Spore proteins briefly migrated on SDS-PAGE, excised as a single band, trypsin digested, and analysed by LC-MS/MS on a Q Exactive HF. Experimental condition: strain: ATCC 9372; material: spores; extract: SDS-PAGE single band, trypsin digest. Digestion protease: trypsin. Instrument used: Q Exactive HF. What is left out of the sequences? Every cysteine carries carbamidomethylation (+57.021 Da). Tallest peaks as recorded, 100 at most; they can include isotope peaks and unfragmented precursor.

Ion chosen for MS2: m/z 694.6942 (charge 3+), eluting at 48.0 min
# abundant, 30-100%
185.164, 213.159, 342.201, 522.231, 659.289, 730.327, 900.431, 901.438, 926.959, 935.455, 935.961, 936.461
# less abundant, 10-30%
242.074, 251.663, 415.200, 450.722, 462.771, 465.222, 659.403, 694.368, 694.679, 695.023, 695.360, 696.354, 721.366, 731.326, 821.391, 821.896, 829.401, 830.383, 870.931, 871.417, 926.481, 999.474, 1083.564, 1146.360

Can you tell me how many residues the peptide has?
20 residues long.

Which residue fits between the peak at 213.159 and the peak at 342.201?
The gap equals 129.042 and corresponds to glutamate (E), which has a residue mass of 129.043.

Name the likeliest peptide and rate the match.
{"LVEVAEKENAVAVAHGCTGK": "high, 99%"}

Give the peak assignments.
m/z 522.231: y5
m/z 659.289: y6
m/z 730.327: y7
m/z 829.401: y8
m/z 415.200: y8(2+)
m/z 900.431: y9
m/z 450.722: y9(2+)
m/z 721.366: y14(2+)
m/z 821.391: y16(2+)
m/z 870.931: y17(2+)
m/z 935.455: y18(2+)
m/z 213.159: b2
m/z 342.201: b3
m/z 1083.564: b10
m/z 185.164: a2
m/z 731.326: y7 iso1
m/z 821.896: y16(2+) iso1
m/z 901.438: y9 iso1
m/z 935.961: y18(2+) iso1
m/z 936.461: y18(2+) iso2

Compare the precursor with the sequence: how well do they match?
Theoretical m/z = 694.6931, thus error = +1.6 ppm.